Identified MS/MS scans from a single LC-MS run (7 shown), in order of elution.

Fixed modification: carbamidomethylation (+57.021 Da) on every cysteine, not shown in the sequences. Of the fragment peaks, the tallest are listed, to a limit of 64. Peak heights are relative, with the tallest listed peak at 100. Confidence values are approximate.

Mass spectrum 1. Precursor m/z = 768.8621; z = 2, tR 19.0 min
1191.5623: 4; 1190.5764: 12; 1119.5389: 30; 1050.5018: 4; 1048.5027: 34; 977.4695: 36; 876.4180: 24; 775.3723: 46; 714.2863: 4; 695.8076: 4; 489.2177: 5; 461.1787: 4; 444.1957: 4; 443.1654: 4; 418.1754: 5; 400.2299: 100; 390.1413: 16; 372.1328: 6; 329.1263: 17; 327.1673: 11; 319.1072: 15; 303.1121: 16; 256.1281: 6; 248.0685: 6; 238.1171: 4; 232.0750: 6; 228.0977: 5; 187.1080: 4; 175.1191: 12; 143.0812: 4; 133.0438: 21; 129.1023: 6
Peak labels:
y1 175.1191
y3 400.2299
y6 775.3723
y7 876.4180
y8 977.4695
y9 1048.5027
y10 1119.5389
y11 1190.5764
b2 187.1080
b4 418.1754
b5 489.2177
b3-H2O 329.1263
int(AA) 143.0812
int(CA) 232.0750
int(SC) 248.0685
int(CAA) 303.1121
int(SCA) 319.1072
int(SCAA) 390.1413
Imm-C(cam) 133.0438
Call: VSCAAATTPYDPQR
Chance of being right: 0.99
Mass error: +3.8 ppm

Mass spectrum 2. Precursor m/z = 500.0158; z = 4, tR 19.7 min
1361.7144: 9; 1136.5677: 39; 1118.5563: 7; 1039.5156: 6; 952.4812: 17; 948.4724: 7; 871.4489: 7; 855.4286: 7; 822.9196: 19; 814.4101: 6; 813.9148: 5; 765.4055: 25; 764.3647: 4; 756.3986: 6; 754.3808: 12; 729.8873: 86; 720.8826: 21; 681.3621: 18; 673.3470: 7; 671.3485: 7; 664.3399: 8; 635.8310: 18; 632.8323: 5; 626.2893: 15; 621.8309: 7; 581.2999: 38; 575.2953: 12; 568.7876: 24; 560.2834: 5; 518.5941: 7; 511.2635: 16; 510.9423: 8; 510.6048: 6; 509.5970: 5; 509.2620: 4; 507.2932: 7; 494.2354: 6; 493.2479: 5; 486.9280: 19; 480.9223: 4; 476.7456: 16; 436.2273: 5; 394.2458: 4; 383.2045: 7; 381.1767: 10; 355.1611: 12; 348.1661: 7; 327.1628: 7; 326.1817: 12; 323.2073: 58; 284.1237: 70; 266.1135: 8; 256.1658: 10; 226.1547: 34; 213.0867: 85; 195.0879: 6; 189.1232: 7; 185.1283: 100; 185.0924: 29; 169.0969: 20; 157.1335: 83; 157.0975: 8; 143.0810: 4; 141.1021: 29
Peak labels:
y2 189.1232
y3 326.1817
y4 383.2045
y5 511.2635
y6 626.2893
y7 754.3808
y8 855.4286
y9 952.4812
y9(2+) 476.7456
y10 1039.5156
y11 1136.5677
y11(2+) 568.7876
y12(2+) 632.8323
y13 1361.7144
y13(2+) 681.3621
y14(2+) 729.8873
y14(3+) 486.9280
y15(2+) 765.4055
y15(3+) 510.6048
y16(2+) 822.9196
y17(2+) 871.4489
y17(3+) 581.2999
y17(4+) 436.2273
b2 185.1283
b3 256.1658
y5-NH3 494.2354
y11-H2O 1118.5563
y14-H2O(2+) 720.8826
y15-H2O(2+) 756.3986
y16-H2O(2+) 813.9148
y16-NH3(2+) 814.4101
a2 157.1335
int(AP-CO) 141.1021
int(AA) 143.0810
int(PS-CO) 157.0975
int(AP) 169.0969
int(PS) 185.0924
int(GH) 195.0879
int(PD) 213.0867
int(PK) 226.1547
int(APD) 284.1237
int(PPK) 323.2073
int(AAPD) 355.1611
int(PDAP) 381.1767
int(APPK) 394.2458
int(PPKPS) 507.2932
y15(3+) isotope 510.9423
Call: LAAPDAPPKPSPTKDQGHGL
Chance of being right: 0.99
Mass error: -1.8 ppm

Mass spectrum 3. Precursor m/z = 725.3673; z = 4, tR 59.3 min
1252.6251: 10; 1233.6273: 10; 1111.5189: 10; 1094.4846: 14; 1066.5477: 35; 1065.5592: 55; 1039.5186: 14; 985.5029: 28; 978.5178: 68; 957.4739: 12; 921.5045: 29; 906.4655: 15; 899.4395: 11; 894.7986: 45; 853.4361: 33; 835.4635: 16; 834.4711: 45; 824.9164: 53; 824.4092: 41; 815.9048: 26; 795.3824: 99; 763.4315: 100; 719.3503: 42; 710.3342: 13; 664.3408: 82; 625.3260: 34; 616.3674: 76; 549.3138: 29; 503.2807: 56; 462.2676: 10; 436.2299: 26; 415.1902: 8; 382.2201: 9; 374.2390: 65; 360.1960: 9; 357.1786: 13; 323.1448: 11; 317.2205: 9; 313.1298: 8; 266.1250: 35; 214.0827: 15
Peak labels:
y3 317.2205
y4 374.2390
y5 503.2807
y6 616.3674
y7 763.4315
y7(2+) 382.2201
y8 834.4711
y9 921.5045
y10 978.5178
y11 1065.5592
b3 266.1250
b4 323.1448
b5 436.2299
b6 549.3138
b7 664.3408
b8 795.3824
b11 1094.4846
b14(2+) 719.3503
b16(2+) 824.4092
y12-H2O 1233.6273
b14-H2O(2+) 710.3342
b16-NH3(2+) 815.9048
int(IEGG) 357.1786
b16(2+) isotope 824.9164
Call: AGHGLLDMPSDKQSPLWSGSAFIEGGLK
Chance of being right: 0.99
Mass error: +0.7 ppm

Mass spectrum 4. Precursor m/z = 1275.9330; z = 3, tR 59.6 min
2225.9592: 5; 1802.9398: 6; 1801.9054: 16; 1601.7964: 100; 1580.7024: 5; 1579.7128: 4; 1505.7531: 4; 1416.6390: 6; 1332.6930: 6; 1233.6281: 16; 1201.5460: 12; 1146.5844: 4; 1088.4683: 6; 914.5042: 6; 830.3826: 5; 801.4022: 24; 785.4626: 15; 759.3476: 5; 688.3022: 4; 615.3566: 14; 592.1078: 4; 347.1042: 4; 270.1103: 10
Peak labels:
y6 615.3566
y8 785.4626
y9 914.5042
y11 1146.5844
y12 1233.6281
y13 1332.6930
y16 1601.7964
y16(2+) 801.4022
y18 1801.9054
b7 688.3022
b8 759.3476
b9 830.3826
b11 1088.4683
b12 1201.5460
b14 1416.6390
b15 1579.7128
int(PGD) 270.1103
int(ACD) 347.1042
Call: KAAACDAAAEELSQYGECVSLPGDVSTMEGIQGLAAR
Chance of being right: 0.90
Mass error: +3.0 ppm

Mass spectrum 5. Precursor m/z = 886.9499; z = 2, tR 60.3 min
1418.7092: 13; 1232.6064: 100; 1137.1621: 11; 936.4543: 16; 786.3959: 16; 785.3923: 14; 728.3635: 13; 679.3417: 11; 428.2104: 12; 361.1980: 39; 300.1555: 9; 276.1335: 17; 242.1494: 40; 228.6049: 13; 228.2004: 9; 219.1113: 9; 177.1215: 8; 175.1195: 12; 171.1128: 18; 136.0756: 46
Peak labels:
y1 175.1195
y2 361.1980
y7 936.4543
y11 1232.6064
b2 171.1128
b3 242.1494
int(AF) 219.1113
int(GAF) 276.1335
int(LGE) 300.1555
Call: LGALGEPAGAFIAEDWR
Chance of being right: 0.90
Mass error: -2.3 ppm

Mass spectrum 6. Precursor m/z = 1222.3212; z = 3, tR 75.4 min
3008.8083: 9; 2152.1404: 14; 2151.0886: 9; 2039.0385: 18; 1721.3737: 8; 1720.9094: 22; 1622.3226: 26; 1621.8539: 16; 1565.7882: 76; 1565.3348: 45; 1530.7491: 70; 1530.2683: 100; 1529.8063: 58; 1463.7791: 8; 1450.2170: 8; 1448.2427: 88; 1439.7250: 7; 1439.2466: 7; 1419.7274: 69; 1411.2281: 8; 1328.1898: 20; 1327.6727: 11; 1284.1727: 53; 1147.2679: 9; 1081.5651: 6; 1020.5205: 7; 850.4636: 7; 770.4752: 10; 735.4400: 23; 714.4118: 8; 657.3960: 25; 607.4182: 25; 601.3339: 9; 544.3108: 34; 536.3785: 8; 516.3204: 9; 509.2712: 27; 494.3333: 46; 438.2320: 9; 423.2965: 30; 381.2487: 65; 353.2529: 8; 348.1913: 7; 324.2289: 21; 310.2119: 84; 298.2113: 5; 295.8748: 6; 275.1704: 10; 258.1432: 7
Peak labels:
y2 275.1704
y3 438.2320
y4 509.2712
y6 735.4400
y7 850.4636
y13 1463.7791
y16 1720.9094
y20 2151.0886
y24(2+) 1284.1727
y25(2+) 1327.6727
y27(2+) 1419.7274
y28(2+) 1448.2427
y31(2+) 1621.8539
b3 324.2289
b4 423.2965
b5 536.3785
b6 607.4182
b7 770.4752
y2-NH3 258.1432
y27-NH3(2+) 1411.2281
y28-H2O(2+) 1439.2466
y28-NH3(2+) 1439.7250
int(LIA) 298.2113
int(LPV) 310.2119
int(LAY) 348.1913
int(PVLA) 381.2487
int(PVLAY) 544.3108
int(PVLAYG) 601.3339
Call: ILPVLAYGPSSPYGVLSTEASVGAITRDDLIAYQK
Chance of being right: 0.90
Mass error: +0.5 ppm

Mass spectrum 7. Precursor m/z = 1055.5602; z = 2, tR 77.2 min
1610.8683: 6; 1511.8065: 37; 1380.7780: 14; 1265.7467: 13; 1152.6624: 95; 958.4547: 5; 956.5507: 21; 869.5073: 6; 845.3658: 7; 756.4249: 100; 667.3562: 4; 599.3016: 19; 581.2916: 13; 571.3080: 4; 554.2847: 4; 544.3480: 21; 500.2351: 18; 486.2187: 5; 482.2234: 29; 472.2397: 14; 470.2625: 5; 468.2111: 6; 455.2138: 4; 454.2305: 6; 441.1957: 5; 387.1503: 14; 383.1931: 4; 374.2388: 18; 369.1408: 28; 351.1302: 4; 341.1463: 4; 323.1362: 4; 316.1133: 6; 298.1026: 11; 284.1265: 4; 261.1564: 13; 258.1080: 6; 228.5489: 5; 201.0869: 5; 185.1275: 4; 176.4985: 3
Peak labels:
y3 261.1564
y4 374.2388
y6 544.3480
y8 756.4249
y9 869.5073
y10 956.5507
y12 1152.6624
y13 1265.7467
y14 1380.7780
y15 1511.8065
y16 1610.8683
b3 316.1133
b4 387.1503
b5 500.2351
b6 599.3016
b8 845.3658
b9 958.4547
y10-NH3(2+) 470.2625
b3-H2O 298.1026
b4-H2O 369.1408
b5-H2O 482.2234
b6-H2O 581.2916
a5 472.2397
a6 571.3080
int(AL) 185.1275
int(EA) 201.0869
int(GEA) 258.1080
int(PDA) 284.1265
int(PDAV) 383.1931
Call: EGEALVMDLPVSIPDAVLGGK
Chance of being right: 0.99
Mass error: +1.5 ppm

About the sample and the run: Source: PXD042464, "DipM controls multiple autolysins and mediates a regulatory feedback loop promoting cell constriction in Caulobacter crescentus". Taxon: Caulobacter vibrioides. Digestion was done with trypsin. Mass spectrometer Q Exactive Plus, fragmentation HCD.